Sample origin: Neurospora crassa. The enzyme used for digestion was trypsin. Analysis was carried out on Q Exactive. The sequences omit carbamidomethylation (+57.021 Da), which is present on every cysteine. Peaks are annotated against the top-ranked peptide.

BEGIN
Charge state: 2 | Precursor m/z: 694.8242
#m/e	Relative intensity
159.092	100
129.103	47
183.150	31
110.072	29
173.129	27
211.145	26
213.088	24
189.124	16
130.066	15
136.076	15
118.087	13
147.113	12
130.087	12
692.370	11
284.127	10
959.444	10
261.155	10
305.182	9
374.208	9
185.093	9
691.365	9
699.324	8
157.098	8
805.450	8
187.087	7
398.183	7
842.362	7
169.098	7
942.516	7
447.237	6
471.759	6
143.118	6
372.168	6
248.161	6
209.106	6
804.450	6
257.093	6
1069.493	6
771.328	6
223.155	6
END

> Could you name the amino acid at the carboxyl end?
That is valine (V).

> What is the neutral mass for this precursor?
A neutral mass of 1387.634 Da follows from (m/z − 1.00728) × 2.

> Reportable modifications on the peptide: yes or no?
No, nothing to report.

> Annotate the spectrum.
y1 +V = 118.087, y2 +A = 189.124, y7 = 699.324, y9 +PY = 959.444, b2 +GV = 157.098, b10 = 1069.493, a2 = 129.103, int SP = 185.093, int PYH = 398.183, imm. H = 110.072, imm. Y = 136.076, imm. W = 159.092

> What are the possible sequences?
1. GVWSPYHGQGMAV 99%

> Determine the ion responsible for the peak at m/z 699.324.
The peak at m/z 699.324 belongs to y7, i.e. the last 7 residues (HGQGMAV), charge 1+.

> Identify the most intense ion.
At m/z 159.092: imm. W, corresponding to the immonium ion of tryptophan.

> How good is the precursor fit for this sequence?
-0.3 ppm, based on a calculated m/z of 694.8244.

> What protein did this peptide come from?
Large ribosomal subunit protein mL43 (mrpl51, Q7S300), residues 126 to 138.